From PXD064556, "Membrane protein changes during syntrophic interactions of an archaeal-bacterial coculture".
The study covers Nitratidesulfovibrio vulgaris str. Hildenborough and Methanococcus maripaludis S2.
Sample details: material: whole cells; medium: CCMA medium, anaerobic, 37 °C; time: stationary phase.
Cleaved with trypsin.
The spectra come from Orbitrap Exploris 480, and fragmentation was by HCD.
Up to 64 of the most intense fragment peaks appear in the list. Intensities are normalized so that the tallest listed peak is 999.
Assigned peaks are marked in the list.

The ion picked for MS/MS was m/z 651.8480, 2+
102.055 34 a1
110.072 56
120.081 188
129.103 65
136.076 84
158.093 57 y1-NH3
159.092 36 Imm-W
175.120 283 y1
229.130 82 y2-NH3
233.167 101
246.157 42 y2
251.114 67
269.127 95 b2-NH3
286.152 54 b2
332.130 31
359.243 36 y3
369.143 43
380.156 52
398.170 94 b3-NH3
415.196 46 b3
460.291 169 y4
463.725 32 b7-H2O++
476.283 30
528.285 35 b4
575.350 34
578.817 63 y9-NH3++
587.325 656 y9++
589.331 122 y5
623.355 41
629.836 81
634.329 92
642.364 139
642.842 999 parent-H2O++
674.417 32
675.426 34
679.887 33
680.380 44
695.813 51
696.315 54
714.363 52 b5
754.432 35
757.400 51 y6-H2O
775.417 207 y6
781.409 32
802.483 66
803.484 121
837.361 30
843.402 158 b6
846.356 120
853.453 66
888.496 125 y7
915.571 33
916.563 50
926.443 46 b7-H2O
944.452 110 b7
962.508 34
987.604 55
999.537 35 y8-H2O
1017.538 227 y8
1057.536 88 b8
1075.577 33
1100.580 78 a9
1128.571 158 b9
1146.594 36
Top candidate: ERELWETLAR
Posterior probability: 0.99
Modifications: none; Chemical formula: C57H91N17O18; Theoretical neutral mass: 1301.6728 Da; Precursor error: +6.6 ppm; Share of listed intensity explained: 67%; Backbone bonds with an ion: 9 of 9; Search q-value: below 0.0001
Probably co-isolated: QGEAIQVVLSTR [z=2] - y4 (476.283) | y5 (575.350) | y7 (802.483) | y8 (915.571)